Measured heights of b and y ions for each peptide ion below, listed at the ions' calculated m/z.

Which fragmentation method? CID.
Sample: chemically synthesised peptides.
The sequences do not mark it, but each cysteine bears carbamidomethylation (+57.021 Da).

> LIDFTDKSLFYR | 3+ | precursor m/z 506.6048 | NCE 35
1) 227.1754 [60] (b(2))
2) 338.1823 [10] (y(2))
3) 342.2024 [10] (b(3))
4) 485.2507 [70] (y(3))
5) 515.2719 [10] (y(8)^2+)
6) 588.8060 [30] (y(9)^2+)
7) 646.3195 [999] (y(10)^2+)
8) 702.8615 [40] (y(11)^2+)
9) 920.4724 [10] (b(8))

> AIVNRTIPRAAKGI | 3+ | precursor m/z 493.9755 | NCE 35
1) 185.1284 [31] (b(2))
2) 189.1234 [41] (y(2))
3) 284.1969 [10] (b(3))
4) 328.1979 [20] (b(6)^2+)
5) 356.7269 [51] (y(7)^2+)
6) 384.7400 [20] (b(7)^2+)
7) 388.2554 [20] (y(4))
8) 398.2398 [20] (b(4))
9) 413.2689 [20] (y(8)^2+)
10) 433.2664 [20] (b(8)^2+)
11) 459.2926 [41] (y(5))
12) 463.7927 [20] (y(9)^2+)
13) 511.3169 [31] (b(9)^2+)
14) 541.8433 [10] (y(10)^2+)
15) 554.3409 [51] (b(5))
16) 582.3540 [82] (b(11)^2+)
17) 598.8647 [71] (y(11)^2+)
18) 646.4015 [999] (b(12)^2+)
19) 648.3989 [285] (y(12)^2+)
20) 655.3886 [61] (b(6))
21) 674.9122 [265] (b(13)^2+)
22) 704.9410 [31] (y(13)^2+)
23) 712.4464 [122] (y(7))
24) 768.4727 [31] (b(7))

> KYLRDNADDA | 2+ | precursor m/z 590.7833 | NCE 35
1) 205.0819 [20] (y(2))
2) 292.1656 [20] (b(2))
3) 320.1089 [10] (y(3))
4) 395.7140 [10] (b(6)^2+)
5) 405.2496 [10] (b(3))
6) 431.2325 [60] (b(7)^2+)
7) 488.7460 [589] (b(8)^2+)
8) 505.1889 [50] (y(5))
9) 526.7358 [10] (y(9)^2+)
10) 546.2595 [999] (b(9)^2+)
11) 561.3508 [40] (b(4))
12) 676.3777 [190] (b(5))
13) 776.3170 [50] (y(7))
14) 790.4206 [40] (b(6))
15) 861.4577 [50] (b(7))
16) 889.4010 [180] (y(8))
17) 976.4847 [50] (b(8))
18) 1052.4644 [320] (y(9))

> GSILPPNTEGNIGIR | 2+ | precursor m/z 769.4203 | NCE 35
1) 258.1448 [30] (b(3))
2) 345.2245 [10] (y(3))
3) 371.2289 [70] (b(4))
4) 584.3094 [999] (y(11)^2+)
5) 629.3729 [10] (y(6))
6) 640.8515 [110] (y(12)^2+)
7) 1070.5588 [30] (y(10))
8) 1167.6117 [440] (y(11))
9) 1193.6161 [10] (b(12))

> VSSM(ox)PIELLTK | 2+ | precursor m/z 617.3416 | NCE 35
1) 187.1077 [20] (b(2))
2) 248.1605 [40] (y(2))
3) 361.2445 [40] (y(3))
4) 407.2577 [40] (y(7)^2+)
5) 421.1751 [140] (b(4))
6) 474.3286 [80] (y(4))
7) 480.7754 [80] (y(8)^2+)
8) 524.2914 [500] (y(9)^2+)
9) 567.8074 [170] (y(10)^2+)
10) 603.3712 [80] (y(5))
11) 631.3120 [20] (b(6))
12) 716.4553 [30] (y(6))
13) 760.3546 [30] (b(7))
14) 813.5081 [999] (y(7))
15) 873.4387 [30] (b(8))
16) 960.5435 [80] (y(8))
17) 986.5227 [30] (b(9))
18) 1047.5754 [130] (y(9))
19) 1087.5704 [20] (b(10))
20) 1134.6075 [30] (y(10))

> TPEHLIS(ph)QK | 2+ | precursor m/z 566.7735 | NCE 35
1) 199.1077 [120] (b(2))
2) 233.1082 [20] (b(4)^2+)
3) 275.1714 [110] (y(2))
4) 278.1306 [20] (y(4)^2+)
5) 289.6503 [30] (b(5)^2+)
6) 328.1503 [180] (b(3))
7) 334.6726 [20] (y(5)^2+)
8) 346.1923 [30] (b(6)^2+)
9) 403.2020 [80] (y(6)^2+)
10) 442.1697 [709] (y(3))
11) 465.2092 [190] (b(4))
12) 467.7233 [999] (y(7)^2+)
13) 493.7208 [80] (b(8)^2+)
14) 516.2497 [370] (y(8)^2+)
15) 555.2538 [280] (y(4))
16) 578.2933 [220] (b(5))
17) 668.3379 [150] (y(5))
18) 691.3774 [809] (b(6))
19) 805.3968 [280] (y(6))
20) 858.3757 [60] (b(7))
21) 934.4394 [50] (y(7))
22) 986.4343 [100] (b(8))

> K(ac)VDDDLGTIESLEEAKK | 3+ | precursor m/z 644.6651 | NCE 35
1) 270.1812 [50] (b(2))
2) 346.2449 [20] (y(3))
3) 385.2082 [20] (b(3))
4) 443.7113 [10] (b(8)^2+)
5) 467.2480 [10] (y(8)^2+)
6) 475.2875 [10] (y(4))
7) 500.2351 [10] (b(4))
8) 523.7900 [20] (y(9)^2+)
9) 564.7746 [10] (b(10)^2+)
10) 574.3139 [10] (y(10)^2+)
11) 602.8246 [20] (y(11)^2+)
12) 604.3301 [30] (y(5))
13) 608.2906 [10] (b(11)^2+)
14) 615.2620 [20] (b(5))
15) 659.3666 [50] (y(12)^2+)
16) 716.8801 [30] (y(13)^2+)
17) 717.4141 [50] (y(6))
18) 728.3461 [10] (b(6))
19) 774.3936 [90] (y(14)^2+)
20) 785.3676 [10] (b(7))
21) 804.4462 [40] (y(7))
22) 831.9070 [999] (y(15)^2+)
23) 881.4413 [110] (y(16)^2+)
24) 886.4153 [30] (b(8))
25) 933.4888 [50] (y(8))
26) 1046.5729 [20] (y(9))

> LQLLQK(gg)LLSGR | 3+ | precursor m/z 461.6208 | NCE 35
1) 216.6319 [20] (y(4)^2+)
2) 232.1404 [130] (y(2))
3) 242.1499 [370] (b(2))
4) 273.1739 [10] (y(5)^2+)
5) 319.1725 [679] (y(3))
6) 355.2340 [300] (b(3))
7) 394.2429 [220] (y(6)^2+)
8) 419.7609 [160] (b(6)^2+)
9) 432.2565 [949] (y(4))
10) 468.3181 [170] (b(4))
11) 476.3029 [150] (b(7)^2+)
12) 514.8142 [230] (y(8)^2+)
13) 532.8450 [190] (b(8)^2+)
14) 545.3406 [230] (y(5))
15) 571.3562 [999] (y(9)^2+)
16) 576.3610 [90] (b(9)^2+)
17) 596.3766 [350] (b(5))
18) 635.3855 [90] (y(10)^2+)
19) 787.4785 [20] (y(6))
20) 838.5145 [40] (b(6))
21) 951.5986 [30] (b(7))

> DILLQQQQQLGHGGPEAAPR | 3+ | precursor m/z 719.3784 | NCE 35
1) 229.1183 [80] (b(2))
2) 272.1717 [20] (y(2))
3) 320.6743 [20] (y(6)^2+)
4) 342.2024 [220] (b(3))
5) 343.2088 [40] (y(3))
6) 414.2459 [30] (y(4))
7) 446.2252 [30] (y(9)^2+)
8) 455.2864 [120] (b(4))
9) 474.7359 [110] (y(10)^2+)
10) 531.2780 [110] (y(11)^2+)
11) 583.3450 [70] (b(5))
12) 595.3073 [70] (y(12)^2+)
13) 640.3413 [80] (y(6))
14) 659.3365 [130] (y(13)^2+)
15) 697.3628 [70] (y(7))
16) 701.8755 [80] (b(12)^2+)
17) 711.4036 [50] (b(6))
18) 754.3842 [70] (y(8))
19) 758.8970 [30] (b(14)^2+)
20) 787.3951 [480] (y(15)^2+)
21) 839.4622 [40] (b(7))
22) 851.4244 [999] (y(16)^2+)
23) 871.9446 [10] (b(16)^2+)
24) 891.4431 [40] (y(9))
25) 907.9664 [729] (y(17)^2+)
26) 942.9818 [30] (b(18)^2+)
27) 948.4646 [30] (y(10))
28) 964.5085 [340] (y(18)^2+)
29) 967.5208 [40] (b(8))
30) 991.5081 [10] (b(19)^2+)
31) 1095.5793 [40] (b(9))
32) 1208.6633 [40] (b(10))

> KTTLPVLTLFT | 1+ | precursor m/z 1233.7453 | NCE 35
1) 640.4028 [90] (b(6))
2) 753.4869 [220] (b(7))
3) 790.4709 [180] (y(7))
4) 854.5346 [180] (b(8))
5) 903.5550 [30] (y(8))
6) 967.6187 [719] (b(9))
7) 1114.6870 [999] (b(10))

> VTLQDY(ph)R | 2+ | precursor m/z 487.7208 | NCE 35
1) 175.1190 [30] (y(1))
2) 201.1234 [280] (b(2))
3) 314.2074 [30] (b(3))
4) 331.1207 [50] (y(4)^2+)
5) 387.6628 [959] (y(5)^2+)
6) 418.1486 [959] (y(2))
7) 438.1866 [310] (y(6)^2+)
8) 442.2660 [130] (b(4))
9) 533.1755 [450] (y(3))
10) 557.2930 [689] (b(5))
11) 661.2341 [300] (y(4))
12) 774.3182 [999] (y(5))
13) 800.3226 [20] (b(6))
14) 875.3658 [120] (y(6))

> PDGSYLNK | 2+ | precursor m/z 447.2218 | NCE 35
1) 147.1128 [55] (y(1))
2) 213.0870 [278] (b(2))
3) 261.1557 [125] (y(2))
4) 270.1085 [97] (b(3))
5) 357.1405 [69] (b(4))
6) 374.2398 [111] (y(3))
7) 398.6954 [28] (y(7)^2+)
8) 520.2038 [153] (b(5))
9) 537.3031 [139] (y(4))
10) 624.3351 [69] (y(5))
11) 633.2878 [139] (b(6))
12) 681.3566 [999] (y(6))
13) 747.3308 [83] (b(7))
14) 796.3835 [694] (y(7))

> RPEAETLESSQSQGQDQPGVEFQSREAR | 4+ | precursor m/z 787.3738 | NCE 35
1) 454.2408 [10] (b(4))
2) 463.7325 [100] (b(8)^2+)
3) 507.2485 [90] (b(9)^2+)
4) 511.7543 [30] (y(8)^2+)
5) 549.6009 [10] (y(14)^3+)
6) 550.7646 [40] (b(10)^2+)
7) 583.2834 [30] (b(5))
8) 589.7993 [20] (y(10)^2+)
9) 611.2943 [70] (y(16)^3+)
10) 614.7938 [130] (b(11)^2+)
11) 638.3256 [100] (y(11)^2+)
12) 640.3049 [300] (y(17)^3+)
13) 658.3099 [230] (b(12)^2+)
14) 682.9911 [70] (y(18)^3+)
15) 684.3311 [70] (b(6))
16) 702.3549 [150] (y(12)^2+)
17) 712.0018 [70] (y(19)^3+)
18) 722.3392 [240] (b(13)^2+)
19) 741.0125 [80] (y(20)^3+)
20) 750.8499 [130] (b(14)^2+)
21) 759.8684 [260] (y(13)^2+)
22) 797.4152 [100] (b(7))
23) 814.8792 [80] (b(15)^2+)
24) 823.8977 [160] (y(14)^2+)
25) 852.4084 [999] (y(15)^2+)
26) 855.4039 [10] (y(23)^3+)
27) 872.3926 [40] (b(16)^2+)
28) 893.4588 [20] (y(7))
29) 898.4181 [10] (y(24)^3+)
30) 916.4377 [410] (y(16)^2+)
31) 926.4578 [170] (b(8))
32) 936.4219 [80] (b(17)^2+)
33) 959.9537 [649] (y(17)^2+)
34) 967.7797 [20] (b(26)^3+)
35) 1013.4898 [80] (b(9))
36) 1023.9830 [120] (y(18)^2+)
37) 1067.4990 [50] (y(19)^2+)
38) 1100.5219 [60] (b(10))
39) 1111.0150 [70] (y(20)^2+)
40) 1175.5364 [30] (y(21)^2+)
41) 1228.5804 [50] (b(11))
42) 1315.6124 [20] (b(12))